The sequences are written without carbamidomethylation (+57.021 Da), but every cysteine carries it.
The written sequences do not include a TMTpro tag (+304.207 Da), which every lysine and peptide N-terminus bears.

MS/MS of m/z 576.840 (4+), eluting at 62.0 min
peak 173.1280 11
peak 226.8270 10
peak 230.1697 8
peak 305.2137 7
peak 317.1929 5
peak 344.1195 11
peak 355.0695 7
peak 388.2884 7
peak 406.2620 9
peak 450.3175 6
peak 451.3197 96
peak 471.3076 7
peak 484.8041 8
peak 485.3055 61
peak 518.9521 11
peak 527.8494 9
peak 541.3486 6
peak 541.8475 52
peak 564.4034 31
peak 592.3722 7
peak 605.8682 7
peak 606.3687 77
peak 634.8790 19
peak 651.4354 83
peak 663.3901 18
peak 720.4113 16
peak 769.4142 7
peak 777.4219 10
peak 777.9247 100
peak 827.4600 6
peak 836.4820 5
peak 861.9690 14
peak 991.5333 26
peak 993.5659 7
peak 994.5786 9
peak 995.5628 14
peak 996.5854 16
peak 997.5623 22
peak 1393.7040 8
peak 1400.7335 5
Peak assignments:
y1 451.3197
y2 564.4034
y3 651.4354
b1 406.2620
b3++ 485.3055
b4++ 541.8475
b5++ 606.3687
b6++ 634.8790
b7++ 663.3901
b8++ 720.4113
b9++ 777.9247
b10++ 827.4600
b9-NH3++ 769.4142
b11-H2O++ 861.9690
internal GGND 344.1195
tag ion 305.2137
Top candidate: TMKLEGGNDVSLK
Conf.: 0.99
Chemical formula: C82[13C]21H177N19[15N]6O30S; Calculated monoisotopic mass: 2303.3341 Da; Neutral mass: 2303.331 Da

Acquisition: Peptides were generated by digestion with trypsin. Data acquired on Orbitrap Fusion Lumos.